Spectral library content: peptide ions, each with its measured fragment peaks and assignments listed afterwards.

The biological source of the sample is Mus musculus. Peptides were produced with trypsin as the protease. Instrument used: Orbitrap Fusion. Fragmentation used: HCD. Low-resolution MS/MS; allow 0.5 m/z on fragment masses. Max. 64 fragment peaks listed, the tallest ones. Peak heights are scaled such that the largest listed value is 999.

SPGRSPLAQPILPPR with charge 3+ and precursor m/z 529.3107
[129.18]=137
[136.09]=151
[147.06]=95
[175.10]=118 = y1
[183.19]=197
[185.10]=82 = b2
[200.10]=82
[201.12]=137
[211.13]=239
[228.13]=201
[283.16]=70
[291.82]=64 = b6 2+
[317.29]=131
[334.21]=216
[346.90]=273 = y6 2+
[369.32]=375 = y3
[370.19]=136 = y3 13C
[383.77]=158 = b8 2+
[404.38]=106
[447.90]=175 = b9 2+
[470.31]=181
[482.33]=384 = y4
[483.31]=87 = y4 13C
[496.54]=74 = b10 2+
[511.40]=129
[512.31]=96
[579.46]=95
[595.47]=161 = y5
[615.47]=107
[679.63]=193
[680.41]=91
[692.49]=999 = y6
[693.47]=433 = y6 13C
[695.43]=173 = b7
[701.55]=67 = y13 2+
[738.51]=118
[742.45]=79
[743.42]=65
[766.45]=358 = b8
[767.47]=171 = b8 13C
[803.48]=85 = y7-NH3
[829.41]=621
[830.45]=233
[866.61]=78
[894.49]=330 = b9
[895.47]=187 = b9 13C
[910.48]=23
[939.52]=27
[940.46]=106
[941.42]=37
[957.46]=77
[958.39]=23
[1027.32]=10
[1030.56]=22
[1031.55]=17
[1104.71]=13 = b11
Match probability: 99%

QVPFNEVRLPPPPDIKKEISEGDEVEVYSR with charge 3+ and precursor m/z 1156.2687
[129.12]=42
[136.08]=15 = Y immonium
[155.07]=18
[175.09]=17
[183.14]=22
[200.11]=71 = a2
[201.13]=15
[228.08]=28 = b2
[257.12]=15
[359.18]=24
[389.25]=18
[425.22]=18
[499.27]=33
[504.37]=14
[524.31]=28 = y4
[557.30]=19
[562.73]=14
[611.20]=15
[631.02]=15
[639.57]=15
[653.45]=18
[657.46]=32
[671.29]=15
[721.45]=22
[739.51]=19
[779.64]=18
[780.56]=38
[791.47]=18
[797.06]=18
[820.66]=104 = y14 2+
[821.49]=33
[865.33]=34
[877.21]=52
[881.48]=44 = y7
[884.65]=44 = y15 2+
[941.21]=142 = y16 2+
[942.10]=37
[970.55]=40 = b8
[978.79]=82 = b17 2+
[988.79]=39
[994.86]=47
[1035.32]=57
[1043.39]=92 = b18 2+
[1053.58]=79 = y9
[1080.98]=274 = y28 3+
[1081.77]=55
[1099.80]=89 = b19 2+
[1144.91]=83
[1150.90]=999
[1151.84]=146
[1192.88]=88 = y21 2+
[1207.88]=63 = b21 2+
[1208.68]=30
[1233.38]=28
[1249.63]=42
[1269.60]=83 = y11
[1270.60]=43 = y11 13C
[1313.73]=42
[1316.61]=27
[1332.68]=29
[1358.80]=23
[1376.89]=21 = y24 2+
[1382.68]=41 = y12
[1511.73]=15
Match probability: 99%

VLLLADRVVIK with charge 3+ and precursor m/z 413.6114
[129.09]=439 = y1-H2O
[130.09]=242
[136.09]=910
[147.06]=318 = y1
[185.13]=999 = a2
[199.22]=440
[213.15]=285 = b2
[227.16]=168
[249.17]=876
[260.18]=106 = y2
[277.16]=273
[294.21]=207
[327.20]=75
[364.18]=63
[370.20]=61
[376.35]=107
[379.20]=155
[396.26]=57
[405.20]=151
[432.65]=132
[457.46]=214 = y8 2+
[458.28]=191 = y4
[510.32]=70 = b5
[514.11]=426 = y9 2+
[514.96]=197
[551.29]=188
[570.64]=108 = y10 2+
[571.32]=153
[601.38]=115
[605.35]=76
[628.38]=93
[654.41]=125
[655.39]=75
[664.38]=117
[734.39]=75
[739.52]=87
[751.47]=649
[752.42]=262
[767.53]=210
[768.48]=95
[800.52]=313 = y7
[801.45]=178 = y7 13C
[864.52]=391
[865.57]=172
[880.61]=107 = b8
[881.53]=117
[913.57]=194 = y8
[914.55]=154
[915.58]=31
[965.67]=24
[993.64]=20
[994.68]=21
[1011.74]=10
[1026.70]=22 = y9
[1027.62]=84
[1028.57]=46
Match probability: 99%

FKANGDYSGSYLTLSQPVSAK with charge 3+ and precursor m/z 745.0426
[129.14]=295 = y1-H2O
[130.13]=98
[136.16]=649 = Y immonium
[169.16]=87
[170.08]=145
[187.13]=161
[201.15]=87 = y2-NH3
[215.18]=150
[216.17]=98
[218.08]=311 = y2
[246.10]=219
[276.15]=90 = b2
[305.24]=250 = y3
[332.17]=65
[355.21]=61
[359.15]=186
[360.14]=90
[377.11]=59
[419.25]=132
[483.34]=58 = y5-H2O
[501.34]=668 = y5
[502.30]=210 = y5 13C
[557.95]=216
[573.18]=145
[581.92]=108
[587.40]=110
[605.33]=231 = a6
[609.50]=222
[612.43]=187 = y6-NH3
[629.45]=193 = y6
[692.34]=496
[693.31]=135
[703.47]=107
[716.41]=999 = y7
[717.44]=293 = y7 13C
[739.30]=151 = parent-H2O 3+
[805.45]=425
[806.50]=85
[829.51]=496 = y8
[830.49]=228 = y8 13C
[859.29]=91
[881.90]=139
[918.53]=265
[919.52]=131
[930.51]=870 = y9
[931.57]=384 = y9 13C
[938.68]=478
[995.28]=420
[1009.47]=166 = b10-H2O
[1010.41]=119 = b10-H2O 13C
[1027.46]=197 = b10
[1028.54]=144 = b10 13C
[1043.61]=267 = y10 or y20 2+
[1044.58]=117
[1172.45]=75 = b11-H2O
[1173.51]=64
[1184.62]=60
[1190.56]=306 = b11
[1191.55]=155 = b11 13C
[1217.58]=112
[1303.63]=146 = b12
[1316.64]=214
[1317.58]=69
[1386.61]=62 = b13-H2O
Match probability: 99%